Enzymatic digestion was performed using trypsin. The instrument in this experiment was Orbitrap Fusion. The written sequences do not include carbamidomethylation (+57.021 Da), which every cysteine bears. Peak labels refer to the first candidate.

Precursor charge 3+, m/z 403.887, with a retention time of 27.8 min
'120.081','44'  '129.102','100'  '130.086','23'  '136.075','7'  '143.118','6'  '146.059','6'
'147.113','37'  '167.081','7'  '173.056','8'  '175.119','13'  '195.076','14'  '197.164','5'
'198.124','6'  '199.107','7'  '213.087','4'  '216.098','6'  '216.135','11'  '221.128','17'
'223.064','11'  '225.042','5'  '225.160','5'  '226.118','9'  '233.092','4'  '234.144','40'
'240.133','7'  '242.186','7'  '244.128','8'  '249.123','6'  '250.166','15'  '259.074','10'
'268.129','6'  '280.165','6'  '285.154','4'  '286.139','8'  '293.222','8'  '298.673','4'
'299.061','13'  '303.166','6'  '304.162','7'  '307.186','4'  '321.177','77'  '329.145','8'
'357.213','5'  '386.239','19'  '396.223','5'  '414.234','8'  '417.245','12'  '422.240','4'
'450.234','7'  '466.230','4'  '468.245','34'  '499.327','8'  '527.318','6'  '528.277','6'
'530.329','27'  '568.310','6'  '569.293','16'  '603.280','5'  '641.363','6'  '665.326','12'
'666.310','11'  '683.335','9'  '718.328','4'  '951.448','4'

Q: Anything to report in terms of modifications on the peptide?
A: No, none.

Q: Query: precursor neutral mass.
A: A neutral mass of 1208.639 Da follows from (m/z − 1.00728) × 3.

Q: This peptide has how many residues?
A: It contains 11 residues.

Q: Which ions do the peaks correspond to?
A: 147.113 y1 +K; 234.144 y2 +S; 321.177 y3 +S; 468.245 y4 +F; 569.293 y5 +T; 683.335 y6 +N; 285.154 y8+++ +GL; 242.186 b2 +LK; 357.213 b3 +D; 414.234 b4 +G; 527.318 b5 +L; 641.363 b6 +N; 129.102 y1-H2O; 130.086 y1-NH3; 216.135 y2-H2O; 303.166 y3-H2O; 450.234 y4-H2O; 665.326 y6-H2O; 666.310 y6-NH3; 951.448 y9-NH3; 225.160 b2-NH3; 396.223 b4-H2O; 199.107 b4-NH3++; 386.239 a4; 499.327 a5; 173.056 internal DG; 216.098 internal NT; 221.128 internal TF-CO; 244.128 internal KD; 249.123 internal TF; 286.139 internal DGL; 120.081 imm(F)

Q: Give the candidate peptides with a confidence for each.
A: {"LKDGLNTFSSK": "99%"}